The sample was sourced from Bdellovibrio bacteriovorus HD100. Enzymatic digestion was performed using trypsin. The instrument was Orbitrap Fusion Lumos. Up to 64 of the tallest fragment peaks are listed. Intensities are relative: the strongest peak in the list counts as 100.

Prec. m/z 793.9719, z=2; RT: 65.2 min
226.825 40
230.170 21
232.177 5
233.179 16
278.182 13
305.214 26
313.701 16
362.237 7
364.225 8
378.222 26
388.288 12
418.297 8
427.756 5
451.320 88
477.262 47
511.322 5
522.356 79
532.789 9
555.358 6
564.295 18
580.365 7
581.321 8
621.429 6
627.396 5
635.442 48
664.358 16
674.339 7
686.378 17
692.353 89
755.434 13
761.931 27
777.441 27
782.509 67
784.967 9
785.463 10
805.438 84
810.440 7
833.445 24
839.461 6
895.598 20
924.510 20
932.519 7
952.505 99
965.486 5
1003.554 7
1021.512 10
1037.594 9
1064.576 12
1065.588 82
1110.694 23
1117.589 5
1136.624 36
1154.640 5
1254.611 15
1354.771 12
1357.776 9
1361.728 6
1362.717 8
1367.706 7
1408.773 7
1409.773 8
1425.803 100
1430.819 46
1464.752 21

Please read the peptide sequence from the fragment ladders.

Precursor (2+) at m/z 793.9719: neutral mass 1585.929 Da.

The y ladder begins at 19.018 (water plus a proton) and is read from the C-terminus:
y1 451.320: +432.302 = K(+304.21)
y2 522.356: +71.036 = A
y3 635.442: +113.086 = L/I
y4 782.509: +147.067 = F
y5 895.598: +113.089 = L/I
Step from the last y ion to MH+: 691.34 = a gap, not read here

For the b series, read from the N-terminus and start from a proton (1.007):
b1 362.237: +361.230 = G with the terminal +304.21
b2 477.262: +115.025 = D
b3 564.295: +87.033 = S
b4 692.353: +128.058 = Q
b5 805.438: +113.085 = L/I
b6 952.505: +147.067 = F
b7 1065.588: +113.083 = L/I
b8 1136.624: +71.036 = A
Step from the final b ion to the whole peptide (MH+ - H2O): 432.30 = K(+304.21)

Record: peptide (tmtpro)-GDSQIFIAK(tmtpro), matched; mass 1585.932 Da, calculated. The mass differences alone cannot distinguish L from I.

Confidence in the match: confident, 99%
What each peak is: 952.505: b6, 692.353: b4, 451.320: y1, 805.438: b5, 1065.588: b7, 522.356: y2, 782.509: y4, 635.442: y3, 477.262: b2, 1136.624: b8, 777.441: a5, 305.214: intact tag, 895.598: y5, 924.510: a6, 564.295: b3, 664.358: a4, 785.463: p-NH3^2, 784.967: p-H2O^2, 1037.594: a7, 362.237: b1, 674.339: b4-H2O